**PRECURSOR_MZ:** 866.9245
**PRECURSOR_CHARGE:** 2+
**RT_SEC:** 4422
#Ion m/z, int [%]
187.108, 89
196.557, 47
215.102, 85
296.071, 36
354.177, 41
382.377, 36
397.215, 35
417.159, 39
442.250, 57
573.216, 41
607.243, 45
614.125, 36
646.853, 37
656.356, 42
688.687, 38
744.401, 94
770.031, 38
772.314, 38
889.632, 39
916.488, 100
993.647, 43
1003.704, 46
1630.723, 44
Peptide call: DVVSDDSVATPQQFPK
Assignment confidence: uncertain
Neutral mass: 1731.834 Da
Peak labels:
187.108 → a2
215.102 → b2
354.177 → int PQQ
417.159 → int VSDD
744.401 → y6
916.488 → y8

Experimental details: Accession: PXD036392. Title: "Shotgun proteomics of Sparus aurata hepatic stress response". Sample source (organism): Sparus aurata. Sample details: material: liver; trial: net handling; time: 45 days. Protease used: trypsin. The experiment used Q Exactive as its mass spectrometer.